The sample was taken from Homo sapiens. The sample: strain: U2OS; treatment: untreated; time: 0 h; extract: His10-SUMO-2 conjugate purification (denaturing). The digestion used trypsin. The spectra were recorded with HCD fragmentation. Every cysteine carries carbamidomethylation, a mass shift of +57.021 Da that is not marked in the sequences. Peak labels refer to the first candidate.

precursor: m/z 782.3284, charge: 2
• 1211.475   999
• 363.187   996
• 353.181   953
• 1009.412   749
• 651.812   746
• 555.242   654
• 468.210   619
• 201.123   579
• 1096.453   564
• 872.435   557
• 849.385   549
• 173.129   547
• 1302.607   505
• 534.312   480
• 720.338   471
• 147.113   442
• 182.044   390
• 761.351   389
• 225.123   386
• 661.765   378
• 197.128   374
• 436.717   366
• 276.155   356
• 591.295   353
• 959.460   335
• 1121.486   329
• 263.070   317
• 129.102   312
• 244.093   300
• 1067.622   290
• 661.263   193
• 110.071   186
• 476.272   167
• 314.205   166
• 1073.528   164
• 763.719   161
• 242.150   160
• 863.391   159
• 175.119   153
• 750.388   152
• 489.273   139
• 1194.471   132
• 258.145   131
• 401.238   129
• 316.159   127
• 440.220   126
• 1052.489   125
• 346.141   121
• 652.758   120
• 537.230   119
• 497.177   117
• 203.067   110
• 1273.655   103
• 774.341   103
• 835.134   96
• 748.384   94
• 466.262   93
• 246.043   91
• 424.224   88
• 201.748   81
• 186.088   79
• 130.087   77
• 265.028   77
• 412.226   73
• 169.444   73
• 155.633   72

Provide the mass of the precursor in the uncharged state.
Taking the proton mass 1.00728 off the m/z and then multiplying by 2 gives 1562.642 Da.

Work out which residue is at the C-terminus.
Lysine, written K.

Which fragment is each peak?
147.113 = y1 +K; 276.155 = y2 +E; 363.187 = y3 +S; 476.272 = y4 +L; 591.295 = y5 +D; 720.338 = y6 +E; 849.385 = y7 +E; 1009.412 = y8 +C; 1096.453 = y9 +S; 1211.475 = y10 +D; 225.123 = b2 +[-17.0265]-QL; 353.181 = b3 +Q; 468.210 = b4 +D; 555.242 = b5 +S; 129.102 = y1-H2O; 130.087 = y1-NH3; 258.145 = y2-H2O; 661.263 = y11-H2O^2+; 661.765 = y11-NH3^2+; 537.230 = b5-H2O; 197.128 = a2; 173.129 = LS-CO internal; 201.123 = LS internal; 203.067 = DS internal; 242.150 = LQ internal; 244.093 = QD internal

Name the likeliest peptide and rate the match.
1. [-17.0265]-QLQDSCEEDLSEK, 99%

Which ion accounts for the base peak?
What appears at m/z 1211.475 is y10, namely the last 10 residues (DSCEEDLSEK), charge 1+.

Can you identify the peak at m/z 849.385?
m/z 849.385 is identified as y7, representing the last 7 residues (EEDLSEK), charge 1+.

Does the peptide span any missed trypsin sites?
No missed cleavages.

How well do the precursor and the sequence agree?
Taking 782.3276 as the calculated m/z, the error equals +1.0 ppm.